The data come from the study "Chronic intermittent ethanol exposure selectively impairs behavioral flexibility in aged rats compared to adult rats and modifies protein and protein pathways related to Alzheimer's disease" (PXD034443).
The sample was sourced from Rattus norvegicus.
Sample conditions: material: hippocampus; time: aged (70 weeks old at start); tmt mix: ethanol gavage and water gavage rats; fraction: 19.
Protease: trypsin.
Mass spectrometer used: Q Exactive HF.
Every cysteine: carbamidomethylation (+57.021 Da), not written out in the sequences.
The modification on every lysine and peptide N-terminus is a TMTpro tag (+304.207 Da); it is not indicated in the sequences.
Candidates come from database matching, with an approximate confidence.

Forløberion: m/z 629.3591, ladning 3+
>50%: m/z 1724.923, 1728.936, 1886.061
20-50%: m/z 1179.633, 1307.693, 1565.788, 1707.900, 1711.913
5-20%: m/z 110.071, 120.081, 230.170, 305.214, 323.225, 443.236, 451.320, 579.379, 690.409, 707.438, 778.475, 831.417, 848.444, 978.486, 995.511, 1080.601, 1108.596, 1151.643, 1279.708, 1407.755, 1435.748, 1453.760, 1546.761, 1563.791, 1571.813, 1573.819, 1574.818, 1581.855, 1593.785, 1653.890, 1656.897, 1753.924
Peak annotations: 451.320 y1 +K, 579.379 y2 +Q, 707.438 y3 +Q, 778.475 y4 +A, 848.444 b4, 995.511 b5 +F, 1108.596 b6 +L, 1179.633 b7 +A, 1307.693 b8 +Q, 1435.748 b9 +Q, 690.409 y3-NH3, 831.417 b4-NH3, 978.486 b5-NH3, 1080.601 a6, 1151.643 a7, 1407.755 a9, 1886.061 precursor, 120.081 immonium F, 305.214 cleaved tag
Assignment: EREEFLAQQK
Confidence in the match: very high
Mods: only the fixed ones; Chemical formula: C71[13C]14H138N18[15N]4O25; Calculated monoisotopic mass: 1885.0555 Da; Protein match: Intraflagellar transport protein 81 homolog (Ift81, P83829); Location: 217-226; Organism: Rattus norvegicus; Precursor neutral mass: 1885.055 Da